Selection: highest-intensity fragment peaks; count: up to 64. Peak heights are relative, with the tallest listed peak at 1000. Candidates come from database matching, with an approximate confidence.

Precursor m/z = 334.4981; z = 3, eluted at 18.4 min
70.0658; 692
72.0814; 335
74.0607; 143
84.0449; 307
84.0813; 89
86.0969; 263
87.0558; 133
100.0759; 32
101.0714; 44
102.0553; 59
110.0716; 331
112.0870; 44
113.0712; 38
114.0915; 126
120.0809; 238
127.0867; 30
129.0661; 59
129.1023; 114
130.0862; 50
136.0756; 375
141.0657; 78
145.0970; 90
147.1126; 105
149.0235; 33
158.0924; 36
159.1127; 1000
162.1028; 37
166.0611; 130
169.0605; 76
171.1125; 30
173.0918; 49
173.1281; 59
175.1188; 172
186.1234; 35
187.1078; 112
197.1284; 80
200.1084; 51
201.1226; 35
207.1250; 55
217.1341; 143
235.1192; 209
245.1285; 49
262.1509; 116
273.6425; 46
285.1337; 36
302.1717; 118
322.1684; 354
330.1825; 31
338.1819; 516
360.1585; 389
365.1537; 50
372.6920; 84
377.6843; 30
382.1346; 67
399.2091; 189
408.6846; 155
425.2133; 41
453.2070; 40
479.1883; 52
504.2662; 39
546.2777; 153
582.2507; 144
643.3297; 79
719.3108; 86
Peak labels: 175.1188 is y_1 | 262.1509 is y_2 | 399.2091 is y_3 | 200.1084 is y_3++ | 546.2777 is y_4 | 273.6425 is y_4++ | 643.3297 is y_5 | 322.1684 is y_5++ | 372.6920 is y_6++ | 158.0924 is y_1-NH3 | 169.0605 is b_2-H2O | 102.0553 is a_1 | 70.0658 is imm P | 74.0607 is imm T | 84.0449 is imm E-H2O | 110.0716 is imm H | 112.0870 is imm R-NH3 | 120.0809 is imm F
Rank 1: EGATPFHSR
Estimated confidence: confident, 99%
PTMs: none
Elemental formula: C43H64N14O14
Error: -0.2 ppm
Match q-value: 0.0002
Protein match: Sodium- and chloride-dependent taurine transporter (Slc6a6, O35316)
Position in protein: 593-601
Taxon: Mus musculus

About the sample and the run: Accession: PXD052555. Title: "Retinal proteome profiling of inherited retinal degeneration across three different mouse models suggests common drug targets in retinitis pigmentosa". The analysed material came from Mus musculus. Retinal proteomes of inherited retinal degeneration mouse models were compared with age- and sex-matched wild-type mice to find shared disease pathways and possible drug targets in retinitis pigmentosa. This set holds the rd10 cohort reared in darkness to postnatal day 28, then moved to cyclic light and sampled at postnatal day 38, with 6 rd10 and 6 wild-type retinas analysed by data-dependent acquisition. Frozen retinas ground in liquid nitrogen, lysed in SDC buffer, reduced with TCEP, alkylated with chloroacetamide, digested with Lys-C and trypsin, desalted on C18; label-free DDA LC-MS/MS on Q Exactive, MaxQuant/MaxLFQ quantification. The sample: material: retina; genotype: Pde6b rd10 homozygous; health: retinitis pigmentosa model; time: postnatal day 38; setting: dark rearing to postnatal day 28, then cyclic light rearing for 9 days; sex: male. Protein cleavage by trypsin. Measured on Q Exactive (HCD).